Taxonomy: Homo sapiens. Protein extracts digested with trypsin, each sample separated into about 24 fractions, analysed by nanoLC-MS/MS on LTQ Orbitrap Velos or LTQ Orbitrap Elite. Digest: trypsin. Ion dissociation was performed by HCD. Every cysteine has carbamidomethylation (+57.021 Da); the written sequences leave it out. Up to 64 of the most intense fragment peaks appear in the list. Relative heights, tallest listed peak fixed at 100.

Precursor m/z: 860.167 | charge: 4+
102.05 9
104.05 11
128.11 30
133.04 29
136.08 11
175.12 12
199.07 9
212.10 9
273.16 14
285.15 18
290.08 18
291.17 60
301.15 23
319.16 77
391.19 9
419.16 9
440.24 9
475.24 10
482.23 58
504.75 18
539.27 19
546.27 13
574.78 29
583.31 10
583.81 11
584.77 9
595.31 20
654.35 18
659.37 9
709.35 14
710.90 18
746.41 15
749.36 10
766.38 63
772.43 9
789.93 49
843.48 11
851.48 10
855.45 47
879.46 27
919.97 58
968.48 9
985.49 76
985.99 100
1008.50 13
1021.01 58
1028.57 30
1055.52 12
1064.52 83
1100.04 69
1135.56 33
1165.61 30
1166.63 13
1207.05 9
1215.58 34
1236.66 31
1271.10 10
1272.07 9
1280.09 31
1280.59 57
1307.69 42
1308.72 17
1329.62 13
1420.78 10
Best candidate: [Acetyl]-LYYLNGIECAASAMEMSAIAAHNAALLAYHR
Confidence in the match: 0.99
Modified residues: acetylation on the N-terminus
Bond coverage: 26 of 30
Protein match: Prenylcysteine oxidase 1 (PCYOX1, Q9UHG3)
Ion assignments: E immonium at 102.05 | M immonium at 104.05 | a1 at 128.11 | C(cam) immonium at 133.04 | Y immonium at 136.08 | y1 at 175.12 | internal LNG at 285.15 | internal EC at 290.08 | a2 at 291.17 | b2-H2O at 301.15 | b2 at 319.16 | internal YLN at 391.19 | y3 at 475.24 | b3 at 482.23 | y4 at 546.27 | y10^2 at 583.31 | y10^2 13C at 583.81 | b4 at 595.31 | y12^2 at 654.35 | y5 at 659.37 | b5 at 709.35 | y13^2 at 710.90 | y14^2 at 746.41 | b6 at 766.38 | y15^2 at 789.93 | y7 at 843.48 | y16^2 at 855.45 | b7 at 879.46 | y17^2 at 919.97 | y18^2 at 985.49 | y18^2 13C at 985.99 | b8 at 1008.50 | y19^2 at 1021.01 | y9 at 1028.57 | y20-H2O^2 at 1055.52 | y20^2 at 1064.52 | y21^2 at 1100.04 | y22^2 at 1135.56 | y10 at 1165.61 | y23-NH3^2 at 1207.05 | y23^2 at 1215.58 | y11 at 1236.66 | y24-H2O^2 at 1271.10 | y24^2 at 1280.09 | y24^2 13C at 1280.59 | y12 at 1307.69 | y13 at 1420.78